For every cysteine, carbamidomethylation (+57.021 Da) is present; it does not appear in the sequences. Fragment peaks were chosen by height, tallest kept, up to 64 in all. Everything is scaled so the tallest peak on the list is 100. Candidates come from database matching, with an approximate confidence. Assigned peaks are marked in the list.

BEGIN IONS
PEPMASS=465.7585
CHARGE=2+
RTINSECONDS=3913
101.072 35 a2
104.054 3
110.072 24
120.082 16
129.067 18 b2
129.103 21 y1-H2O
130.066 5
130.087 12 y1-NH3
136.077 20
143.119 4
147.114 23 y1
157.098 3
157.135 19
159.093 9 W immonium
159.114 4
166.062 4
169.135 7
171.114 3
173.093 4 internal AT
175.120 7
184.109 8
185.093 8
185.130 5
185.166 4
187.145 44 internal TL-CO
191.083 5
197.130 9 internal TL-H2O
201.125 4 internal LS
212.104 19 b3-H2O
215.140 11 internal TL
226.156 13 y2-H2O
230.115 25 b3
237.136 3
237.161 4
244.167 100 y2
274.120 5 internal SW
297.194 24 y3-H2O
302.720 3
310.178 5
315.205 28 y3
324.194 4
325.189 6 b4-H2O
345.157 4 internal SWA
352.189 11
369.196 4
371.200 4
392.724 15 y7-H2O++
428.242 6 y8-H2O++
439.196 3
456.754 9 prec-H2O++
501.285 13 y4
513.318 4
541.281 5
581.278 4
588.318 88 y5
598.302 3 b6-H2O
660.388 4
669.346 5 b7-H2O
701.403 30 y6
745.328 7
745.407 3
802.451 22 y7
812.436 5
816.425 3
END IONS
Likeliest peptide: GATLSWAPK (very strong, 99%)
Precursor mass error: +5.8 ppm | Cleavages seen: 7 of 8 | Source protein: Rho GTPase-activating protein 27 (ARHGAP27, Q6ZUM4) | Location: 563-571 | Organism: Homo sapiens | Stretches of unproven order: G1-A2

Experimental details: Organism: Homo sapiens. The sample: material: saliva; clinical group: healthy. Proteins were subjected to digestion with trypsin. Frag. method: HCD.